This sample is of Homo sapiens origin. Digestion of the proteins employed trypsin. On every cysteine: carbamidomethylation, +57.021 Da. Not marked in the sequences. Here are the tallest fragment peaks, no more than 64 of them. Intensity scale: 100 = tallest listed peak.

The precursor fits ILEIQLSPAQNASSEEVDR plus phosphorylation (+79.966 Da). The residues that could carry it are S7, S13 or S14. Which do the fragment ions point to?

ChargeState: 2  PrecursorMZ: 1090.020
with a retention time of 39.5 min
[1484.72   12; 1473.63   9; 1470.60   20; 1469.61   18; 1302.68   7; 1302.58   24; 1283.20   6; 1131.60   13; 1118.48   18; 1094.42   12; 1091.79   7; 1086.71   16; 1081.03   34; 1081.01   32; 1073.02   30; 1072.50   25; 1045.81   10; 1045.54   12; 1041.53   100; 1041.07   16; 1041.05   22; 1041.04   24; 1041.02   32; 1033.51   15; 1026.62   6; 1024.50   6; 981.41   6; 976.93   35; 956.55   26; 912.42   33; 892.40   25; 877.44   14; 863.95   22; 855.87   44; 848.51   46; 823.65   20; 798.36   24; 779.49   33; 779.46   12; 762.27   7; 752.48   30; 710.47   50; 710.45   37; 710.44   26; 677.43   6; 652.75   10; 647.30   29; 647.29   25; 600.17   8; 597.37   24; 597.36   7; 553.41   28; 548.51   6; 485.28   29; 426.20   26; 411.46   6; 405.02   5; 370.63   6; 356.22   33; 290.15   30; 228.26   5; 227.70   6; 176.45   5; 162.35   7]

There is a fit between b7 at 877.44, y8 at 892.40 and y12 at 1302.58 and S7, and none between b7 at 877.44, y8 at 892.40 and y12 at 1302.58 and S13. The ion evidence from b7 at 877.44, y8 at 892.40 and y12 at 1302.58 matches a modified S7 and not a modification on S14. The residue carrying it is S7: ILEIQLS(ph)PAQNASSEEVDR.

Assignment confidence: 99%
Assignments:
| m/z | ion |
|---|---|
| 855.87 | y15^2 |
| 710.45 | b6 |
| 976.93 | y17^2 |
| 356.22 | b3 |
| 912.42 | y16^2 |
| 1041.02 | p-98^2 |
| 1081.01 | p-18^2 |
| 290.15 | y2 |
| 647.30 | y5 |
| 892.40 | y8 |
| 1302.58 | y12 |
| 1469.61 | y13 |
| 877.44 | b7 |
| 779.46 | b7-98 |
| 1045.54 | b9 |
| 1484.72 | y14-98 |
| 597.36 | b5 |